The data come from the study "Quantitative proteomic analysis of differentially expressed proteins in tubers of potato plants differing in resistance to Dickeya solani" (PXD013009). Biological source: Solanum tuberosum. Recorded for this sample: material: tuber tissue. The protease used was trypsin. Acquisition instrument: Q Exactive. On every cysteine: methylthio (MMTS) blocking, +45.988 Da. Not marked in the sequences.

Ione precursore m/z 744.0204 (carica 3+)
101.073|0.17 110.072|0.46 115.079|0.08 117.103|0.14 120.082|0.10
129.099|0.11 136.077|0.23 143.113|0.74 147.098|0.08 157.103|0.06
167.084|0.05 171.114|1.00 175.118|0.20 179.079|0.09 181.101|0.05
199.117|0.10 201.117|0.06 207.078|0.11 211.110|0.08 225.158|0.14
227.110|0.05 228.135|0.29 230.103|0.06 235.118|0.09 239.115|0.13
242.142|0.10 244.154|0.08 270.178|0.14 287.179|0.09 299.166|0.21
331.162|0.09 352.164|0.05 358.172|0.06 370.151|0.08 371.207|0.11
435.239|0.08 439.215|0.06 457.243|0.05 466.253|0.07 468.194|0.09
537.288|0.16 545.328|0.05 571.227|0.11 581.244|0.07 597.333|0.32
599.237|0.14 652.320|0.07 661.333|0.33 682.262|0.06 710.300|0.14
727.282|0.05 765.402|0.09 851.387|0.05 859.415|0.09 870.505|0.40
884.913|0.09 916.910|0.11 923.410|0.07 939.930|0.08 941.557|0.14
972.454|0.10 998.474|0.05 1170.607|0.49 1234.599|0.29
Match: VAVQMNDTHPTLCIPELM(+15.99)R [secure]
Modified residues: oxidation on M18
Calculated mass: 2229.0414 Da
Error: -0.9 ppm
Share of listed intensity explained: 39%
Cleavages seen: 9 of 18
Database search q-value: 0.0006
Order not shown by the fragments: V1-A2, N6-H9, P10-L12, C13-I14, P15-E16, L17-M18
Identified fragments: 175.118 (y1 +R), 435.239 (y3 +LM(+15.99)), 661.333 (y5 +PE), 923.410 (y7 +CI), 1234.599 (y10 +PTL), 851.387 (y14++), 916.910 (y15++ +M), 171.114 (b2 +VA), 270.178 (b3 +V), 597.333 (y5-CH4SO), 859.415 (y7-CH4SO), 1170.607 (y10-CH4SO), 884.913 (y15-CH4SO++), 110.072 (imm(H))